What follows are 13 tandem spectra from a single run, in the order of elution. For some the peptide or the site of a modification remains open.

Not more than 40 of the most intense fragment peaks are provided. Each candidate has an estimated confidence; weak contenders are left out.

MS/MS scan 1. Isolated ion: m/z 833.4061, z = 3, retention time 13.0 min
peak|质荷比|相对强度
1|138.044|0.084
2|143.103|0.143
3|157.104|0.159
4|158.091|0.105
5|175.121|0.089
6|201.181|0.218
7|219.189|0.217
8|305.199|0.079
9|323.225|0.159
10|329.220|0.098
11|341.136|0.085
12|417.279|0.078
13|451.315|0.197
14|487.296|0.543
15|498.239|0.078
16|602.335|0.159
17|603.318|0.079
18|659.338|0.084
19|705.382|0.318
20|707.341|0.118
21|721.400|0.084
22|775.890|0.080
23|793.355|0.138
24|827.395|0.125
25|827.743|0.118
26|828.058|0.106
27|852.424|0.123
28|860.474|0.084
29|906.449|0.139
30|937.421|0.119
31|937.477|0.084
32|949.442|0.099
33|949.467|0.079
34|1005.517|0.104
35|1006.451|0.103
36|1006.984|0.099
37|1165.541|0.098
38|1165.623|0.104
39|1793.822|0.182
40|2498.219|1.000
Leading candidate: [iTRAQ8plex]-REDEN[Deamidated]RLDEVGYDDVGGVR, low
Peaks accounted for: 487.296 [y5], 705.382 [b3], 1793.822 [y16], 602.335 [y6], 827.395 [p-H2O+++], 937.421 [y9], 827.743 [p-NH3+++], 158.091 [y1-NH3], 1006.451 [b14++], 949.442 [b5], 1165.541 [y11], 175.121 [y1]

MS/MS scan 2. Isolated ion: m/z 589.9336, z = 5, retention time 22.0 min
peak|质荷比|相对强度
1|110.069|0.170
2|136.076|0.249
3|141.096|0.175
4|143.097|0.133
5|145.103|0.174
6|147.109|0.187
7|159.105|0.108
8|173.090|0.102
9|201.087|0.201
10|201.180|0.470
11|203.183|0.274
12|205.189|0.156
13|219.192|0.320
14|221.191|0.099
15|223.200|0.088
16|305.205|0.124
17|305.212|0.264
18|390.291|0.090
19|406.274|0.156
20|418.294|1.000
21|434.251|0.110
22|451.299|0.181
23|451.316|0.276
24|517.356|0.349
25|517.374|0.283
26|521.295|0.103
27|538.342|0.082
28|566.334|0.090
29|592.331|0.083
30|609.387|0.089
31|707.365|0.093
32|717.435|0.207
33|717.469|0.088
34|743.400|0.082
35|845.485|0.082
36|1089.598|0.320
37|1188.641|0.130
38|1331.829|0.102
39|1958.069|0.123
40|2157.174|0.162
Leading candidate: [iTRAQ8plex]-LVAEAAQANFRGEADK[iTRAQ8plex]VDK[iTRAQ8plex] as its M+1 isotope, very low; or [iTRAQ8plex]-LVAEAAQAN[Deamidated]FRGEADK[iTRAQ8plex]VDK[iTRAQ8plex], very low; or [iTRAQ8plex]-LVAEAAQ[Deamidated]ANFRGEADK[iTRAQ8plex]VDK[iTRAQ8plex], very low
Peaks accounted for (top candidate): 418.294 [b1], 517.374 [b2], 451.316 [y1], 305.212 [whole tag], 717.435 [b4], 2157.174 [y14], 1958.069 [y12], 566.334 [y2], 743.400 [y15+++]

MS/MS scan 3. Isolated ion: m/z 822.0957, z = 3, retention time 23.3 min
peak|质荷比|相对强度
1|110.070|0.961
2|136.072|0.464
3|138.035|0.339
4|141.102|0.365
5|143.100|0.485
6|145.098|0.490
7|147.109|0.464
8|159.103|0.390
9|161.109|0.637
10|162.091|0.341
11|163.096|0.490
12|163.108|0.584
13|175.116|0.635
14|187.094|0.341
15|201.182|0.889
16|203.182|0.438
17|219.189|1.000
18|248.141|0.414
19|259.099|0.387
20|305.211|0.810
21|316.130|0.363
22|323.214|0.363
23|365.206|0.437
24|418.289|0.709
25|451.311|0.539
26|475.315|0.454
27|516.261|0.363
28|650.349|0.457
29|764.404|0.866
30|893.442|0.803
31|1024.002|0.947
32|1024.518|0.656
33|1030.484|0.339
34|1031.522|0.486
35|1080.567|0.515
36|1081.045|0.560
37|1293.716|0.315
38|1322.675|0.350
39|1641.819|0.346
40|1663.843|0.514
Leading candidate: [iTRAQ8plex]-IGPTEPSELAIHENAYGLAR and a sodium ion in place of a proton (+21.982 Da), position not fixed by the fragments, low
Peaks accounted for: 110.070 [Imm-H], 1024.002 [y19++], 764.404 [y7], 305.211 [whole tag], 893.442 [y8], 418.289 [b1], 175.116 [y1], 136.072 [Imm-Y], 650.349 [y6], 475.315 [b2], 1030.484 [y9]

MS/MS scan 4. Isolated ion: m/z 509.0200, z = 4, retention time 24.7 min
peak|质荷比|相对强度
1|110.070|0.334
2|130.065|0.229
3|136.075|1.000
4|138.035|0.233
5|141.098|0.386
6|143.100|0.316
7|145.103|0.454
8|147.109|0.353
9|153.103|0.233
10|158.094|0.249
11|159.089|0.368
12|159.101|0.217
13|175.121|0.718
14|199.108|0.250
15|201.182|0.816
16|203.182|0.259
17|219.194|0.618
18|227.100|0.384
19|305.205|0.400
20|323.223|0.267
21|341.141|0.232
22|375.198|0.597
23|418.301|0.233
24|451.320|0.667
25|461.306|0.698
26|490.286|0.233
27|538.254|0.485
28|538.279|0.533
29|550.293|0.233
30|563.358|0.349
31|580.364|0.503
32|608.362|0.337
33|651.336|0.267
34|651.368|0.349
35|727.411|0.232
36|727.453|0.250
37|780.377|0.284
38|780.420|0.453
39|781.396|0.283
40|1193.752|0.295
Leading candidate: FK[iTRAQ8plex]FPENSVELYAER, fairly high
Intensity explained: 32%
Residues the ladder does not order: F1-K2, P4-V8, A12-E13
Peaks accounted for: 136.075 [Imm-Y], 175.121 [y1], 375.198 [y3], 580.364 [b2], 538.254 [y4], 563.358 [b2-NH3], 780.377 [y6], 651.336 [y5], 727.453 [b3], 158.094 [y1-NH3], 341.141 [internal PEN]

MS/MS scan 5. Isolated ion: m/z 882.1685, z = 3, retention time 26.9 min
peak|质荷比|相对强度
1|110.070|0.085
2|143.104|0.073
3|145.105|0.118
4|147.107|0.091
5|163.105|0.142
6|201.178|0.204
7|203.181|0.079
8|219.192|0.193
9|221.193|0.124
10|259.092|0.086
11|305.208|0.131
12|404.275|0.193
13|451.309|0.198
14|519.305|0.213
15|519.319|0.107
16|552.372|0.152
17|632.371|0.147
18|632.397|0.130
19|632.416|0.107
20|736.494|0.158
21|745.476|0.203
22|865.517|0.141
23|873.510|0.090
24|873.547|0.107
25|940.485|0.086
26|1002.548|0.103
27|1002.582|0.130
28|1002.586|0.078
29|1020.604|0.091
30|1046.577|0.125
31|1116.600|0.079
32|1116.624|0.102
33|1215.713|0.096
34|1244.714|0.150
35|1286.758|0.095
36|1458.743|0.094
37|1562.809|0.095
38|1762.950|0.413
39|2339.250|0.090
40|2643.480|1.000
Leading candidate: [iTRAQ8plex]-VDLIQENVAINQHEAITK[iTRAQ8plex] as its M+1 isotope, high
Intensity explained: 32%
Taxon: Arachis hypogaea
Residues the ladder does not order: V8-I10, N11-Q12, A15-I16, T17-K18
Peaks accounted for: 519.305 [b2], 745.476 [b4], 404.275 [b1], 736.494 [y4], 552.372 [y2], 1244.714 [y8], 865.517 [y5], 1002.582 [b6], 632.397 [b3], 1046.577 [b16++], 873.547 [b5], 1116.624 [b7], 110.070 [Imm-H], 1002.586 [y6]

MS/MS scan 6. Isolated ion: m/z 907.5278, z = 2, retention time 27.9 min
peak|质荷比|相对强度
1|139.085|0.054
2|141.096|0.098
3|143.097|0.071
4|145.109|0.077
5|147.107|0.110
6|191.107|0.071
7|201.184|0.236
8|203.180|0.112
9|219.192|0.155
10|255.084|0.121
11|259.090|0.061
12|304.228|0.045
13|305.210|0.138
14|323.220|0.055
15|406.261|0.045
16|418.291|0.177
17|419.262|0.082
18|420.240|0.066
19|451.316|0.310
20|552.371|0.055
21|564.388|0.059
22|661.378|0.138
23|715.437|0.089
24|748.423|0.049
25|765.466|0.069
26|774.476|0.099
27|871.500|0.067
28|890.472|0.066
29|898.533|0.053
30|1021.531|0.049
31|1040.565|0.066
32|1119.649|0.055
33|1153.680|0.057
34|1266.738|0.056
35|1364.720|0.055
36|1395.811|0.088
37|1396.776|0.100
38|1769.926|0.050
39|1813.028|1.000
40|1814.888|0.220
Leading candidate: [iTRAQ8plex]-LGADLPIDYTK[iTRAQ8plex], high
Intensity explained: 23%
Specificity: one end was not made by the enzyme
Residues the ladder does not order: G2-D4, P6-D8
Peaks accounted for: 451.316 [y1], 418.291 [b1], 661.378 [b4], 1396.776 [y10], 774.476 [b5], 715.437 [y3], 1153.680 [y7], 552.371 [y2], 898.533 [p-H2O++]

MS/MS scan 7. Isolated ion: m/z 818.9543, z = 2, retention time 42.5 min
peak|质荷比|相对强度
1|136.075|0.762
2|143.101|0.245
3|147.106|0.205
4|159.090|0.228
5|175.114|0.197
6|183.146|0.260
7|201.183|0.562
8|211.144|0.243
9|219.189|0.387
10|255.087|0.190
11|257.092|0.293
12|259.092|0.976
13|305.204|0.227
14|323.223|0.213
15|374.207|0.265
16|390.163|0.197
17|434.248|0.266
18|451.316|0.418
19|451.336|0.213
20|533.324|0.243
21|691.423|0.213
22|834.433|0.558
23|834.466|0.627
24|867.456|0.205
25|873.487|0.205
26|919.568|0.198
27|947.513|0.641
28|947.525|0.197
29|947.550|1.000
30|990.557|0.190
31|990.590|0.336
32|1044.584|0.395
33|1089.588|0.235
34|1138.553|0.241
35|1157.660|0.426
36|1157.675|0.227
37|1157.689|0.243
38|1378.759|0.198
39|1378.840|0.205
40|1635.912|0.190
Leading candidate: [iTRAQ8plex]-EVTAELPIYLAN, fairly high
Intensity explained: 22%
Taxon: Arachis hypogaea
Specificity: one end was not made by the enzyme
Residues the ladder does not order: T3-E5, Y9-N12
Peaks accounted for: 136.075 [Imm-Y], 834.466 [b5], 1044.584 [b7], 434.248 [b1], 374.207 [internal PIY], 533.324 [b2], 1157.675 [b8], 947.525 [b6]

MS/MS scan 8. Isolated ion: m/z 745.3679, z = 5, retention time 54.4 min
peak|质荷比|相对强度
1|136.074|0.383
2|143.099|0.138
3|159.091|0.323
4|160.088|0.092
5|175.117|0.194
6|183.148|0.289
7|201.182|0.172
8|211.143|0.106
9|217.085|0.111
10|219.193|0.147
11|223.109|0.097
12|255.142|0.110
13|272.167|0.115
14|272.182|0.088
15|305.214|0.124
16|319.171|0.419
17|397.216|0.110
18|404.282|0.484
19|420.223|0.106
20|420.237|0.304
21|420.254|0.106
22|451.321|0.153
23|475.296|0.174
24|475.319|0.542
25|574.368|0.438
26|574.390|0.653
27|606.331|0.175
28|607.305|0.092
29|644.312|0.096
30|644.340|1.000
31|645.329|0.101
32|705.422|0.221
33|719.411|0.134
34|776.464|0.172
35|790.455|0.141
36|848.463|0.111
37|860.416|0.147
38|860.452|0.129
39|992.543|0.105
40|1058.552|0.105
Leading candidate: [iTRAQ8plex]-VAVMASEENDAPIWISDDGPYVVVTDPLDGSR as its M+1 isotope, medium; or [iTRAQ8plex]-VAVMASEEN[Deamidated]DAPIWISDDGPYVVVTDPLDGSR, very low
Taxon: Arachis hypogaea
Peaks accounted for (top candidate): 644.340 [y6], 574.390 [b3], 475.319 [b2], 404.282 [b1], 319.171 [y3], 136.074 [Imm-Y], 159.091 [Imm-W], 183.148 [internal PI-CO], 705.422 [b4], 175.117 [y1], 776.464 [b5], 860.416 [y8], 305.214 [whole tag], 217.085 [internal SE], 211.143 [internal PI], 992.543 [b7], 1058.552 [y10], 160.088 [y3++]

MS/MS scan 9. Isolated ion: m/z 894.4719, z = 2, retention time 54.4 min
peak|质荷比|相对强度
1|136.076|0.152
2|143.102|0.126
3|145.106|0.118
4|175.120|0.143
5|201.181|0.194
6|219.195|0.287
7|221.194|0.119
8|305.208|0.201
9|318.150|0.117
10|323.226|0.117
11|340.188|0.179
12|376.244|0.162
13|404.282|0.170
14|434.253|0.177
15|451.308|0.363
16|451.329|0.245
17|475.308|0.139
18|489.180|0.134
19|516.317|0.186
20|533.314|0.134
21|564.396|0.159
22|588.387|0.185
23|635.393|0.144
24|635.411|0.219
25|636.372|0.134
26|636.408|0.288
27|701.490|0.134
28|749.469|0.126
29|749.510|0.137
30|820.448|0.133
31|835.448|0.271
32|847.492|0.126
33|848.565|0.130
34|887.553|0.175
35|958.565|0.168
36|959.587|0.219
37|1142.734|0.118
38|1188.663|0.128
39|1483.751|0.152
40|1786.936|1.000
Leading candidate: [iTRAQ8plex]-EVEAFYLDIIDR as its M+1 isotope, low
Peaks accounted for: 516.317 [y4], 434.253 [b1], 136.076 [Imm-Y], 175.120 [y1], 533.314 [b2]

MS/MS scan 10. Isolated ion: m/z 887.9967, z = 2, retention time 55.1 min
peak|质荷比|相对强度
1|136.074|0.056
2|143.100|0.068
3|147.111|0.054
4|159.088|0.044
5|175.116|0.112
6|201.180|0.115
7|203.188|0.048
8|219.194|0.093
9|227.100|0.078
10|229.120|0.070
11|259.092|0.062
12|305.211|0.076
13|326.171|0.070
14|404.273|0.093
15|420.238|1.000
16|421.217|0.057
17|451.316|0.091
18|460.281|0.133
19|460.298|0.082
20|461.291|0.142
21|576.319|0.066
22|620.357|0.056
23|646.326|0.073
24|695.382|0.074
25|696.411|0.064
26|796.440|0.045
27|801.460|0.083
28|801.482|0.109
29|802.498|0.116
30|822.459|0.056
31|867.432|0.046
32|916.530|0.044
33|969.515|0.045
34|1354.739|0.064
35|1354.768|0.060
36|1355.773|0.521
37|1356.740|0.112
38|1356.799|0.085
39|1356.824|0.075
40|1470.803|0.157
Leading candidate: [iTRAQ8plex]-DPEVIDILDTLAR as its M+1 isotope, low
Peaks accounted for: 420.238 [b1], 1355.773 [y12 isotope], 460.281 [y4], 175.116 [y1], 801.482 [y7], 305.211 [whole tag], 646.326 [b3], 326.171 [internal PEV], 1354.768 [y12], 620.357 [y11-H2O++]

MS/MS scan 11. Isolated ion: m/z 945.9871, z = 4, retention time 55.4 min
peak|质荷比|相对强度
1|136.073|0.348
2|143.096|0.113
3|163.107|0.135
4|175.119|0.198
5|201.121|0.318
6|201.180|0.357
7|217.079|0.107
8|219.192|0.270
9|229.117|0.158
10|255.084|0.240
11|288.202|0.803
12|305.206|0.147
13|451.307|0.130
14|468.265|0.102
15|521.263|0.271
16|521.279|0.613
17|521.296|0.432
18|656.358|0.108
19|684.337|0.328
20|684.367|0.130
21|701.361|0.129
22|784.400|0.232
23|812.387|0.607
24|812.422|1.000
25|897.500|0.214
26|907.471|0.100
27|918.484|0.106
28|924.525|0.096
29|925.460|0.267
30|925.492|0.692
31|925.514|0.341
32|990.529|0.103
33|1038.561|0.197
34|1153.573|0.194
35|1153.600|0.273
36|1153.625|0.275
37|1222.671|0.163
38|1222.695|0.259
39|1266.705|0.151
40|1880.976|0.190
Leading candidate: [iTRAQ8plex]-TDYQLIDISEDGFVSLLTEN[Deamidated]GNTK[iTRAQ8plex]DDLR, fairly high
Intensity explained: 54%
Residues the ladder does not order: T1-D2, S9-F13, S15-L17, T18-N20, G21-D26
Peaks accounted for: 812.422 [b4], 288.202 [y2], 925.492 [b5], 521.279 [b2], 684.337 [b3], 201.121 [internal IS], 1153.600 [b7], 784.400 [y11++], 897.500 [a5], 175.119 [y1], 1038.561 [b6], 1880.976 [y14], 1222.671 [y8], 229.117 [internal ID], 1266.705 [b8], 656.358 [a3], 990.529 [y15++], 907.471 [b5-H2O]

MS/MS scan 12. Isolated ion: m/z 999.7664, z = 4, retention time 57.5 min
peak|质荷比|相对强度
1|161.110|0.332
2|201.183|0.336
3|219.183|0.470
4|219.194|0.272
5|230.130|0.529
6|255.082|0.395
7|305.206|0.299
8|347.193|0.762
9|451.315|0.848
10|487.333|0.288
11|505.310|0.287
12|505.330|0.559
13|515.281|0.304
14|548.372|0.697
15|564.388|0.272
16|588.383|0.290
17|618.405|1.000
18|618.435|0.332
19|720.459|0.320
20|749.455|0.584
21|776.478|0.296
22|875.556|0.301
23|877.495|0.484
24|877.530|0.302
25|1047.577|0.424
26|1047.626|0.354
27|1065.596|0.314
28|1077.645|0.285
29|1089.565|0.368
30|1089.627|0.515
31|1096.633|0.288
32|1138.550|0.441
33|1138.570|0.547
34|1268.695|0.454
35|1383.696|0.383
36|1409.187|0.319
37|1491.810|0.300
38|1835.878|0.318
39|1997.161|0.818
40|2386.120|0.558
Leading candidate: [iTRAQ8plex]-TVIMQSTISDVIQPVGWHEWNGDFALDTLVYR as its M+1 isotope, fairly high
Intensity explained: 20%
Taxon: Arachis hypogaea
Residues the ladder does not order: T1-V2, I3-M4, Q5-T7, S9-W17, H18-W20, N21-R32
Peaks accounted for: 749.455 [b4], 505.330 [b2], 2386.120 [y20-NH3], 1047.577 [b7-H2O], 1383.696 [y12], 1409.187 [y24++], 1835.878 [y15], 1065.596 [b7]

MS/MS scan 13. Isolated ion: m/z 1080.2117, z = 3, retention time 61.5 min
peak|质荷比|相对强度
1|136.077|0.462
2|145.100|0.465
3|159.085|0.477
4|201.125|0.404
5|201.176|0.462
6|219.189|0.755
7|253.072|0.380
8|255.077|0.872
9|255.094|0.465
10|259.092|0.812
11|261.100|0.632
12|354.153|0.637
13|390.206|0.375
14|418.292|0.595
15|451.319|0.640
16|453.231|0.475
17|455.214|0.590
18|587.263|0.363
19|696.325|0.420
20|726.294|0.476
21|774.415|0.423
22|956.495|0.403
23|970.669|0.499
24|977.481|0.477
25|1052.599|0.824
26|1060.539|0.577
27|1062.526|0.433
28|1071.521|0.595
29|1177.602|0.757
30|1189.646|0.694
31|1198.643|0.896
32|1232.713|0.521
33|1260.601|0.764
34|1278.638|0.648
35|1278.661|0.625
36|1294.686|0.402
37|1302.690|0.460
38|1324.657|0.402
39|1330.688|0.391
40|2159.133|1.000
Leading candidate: [iTRAQ8plex]-LDADEETVTMEFLQLLEDQDFK[iTRAQ8plex] as its M+1 isotope, medium
Peaks accounted for: 1198.643 [y7], 1260.601 [b9-H2O], 1177.602 [b8], 1278.638 [b9], 451.319 [y1], 418.292 [b1], 977.481 [b6], 956.495 [y5], 1294.686 [y8-NH3], 390.206 [internal EFL]

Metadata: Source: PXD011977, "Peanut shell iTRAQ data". Source species: Arachis hypogaea. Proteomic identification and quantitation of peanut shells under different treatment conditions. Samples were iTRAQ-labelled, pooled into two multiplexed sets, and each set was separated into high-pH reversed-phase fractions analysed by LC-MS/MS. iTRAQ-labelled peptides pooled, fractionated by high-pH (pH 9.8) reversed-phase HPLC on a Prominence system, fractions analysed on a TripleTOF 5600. The sample: run type: fraction series; material: shell; extract: high-pH reversed-phase peptide fraction; itraq channels: mixed treatment conditions. For digestion, trypsin was used. Analysis was carried out on TripleTOF 5600.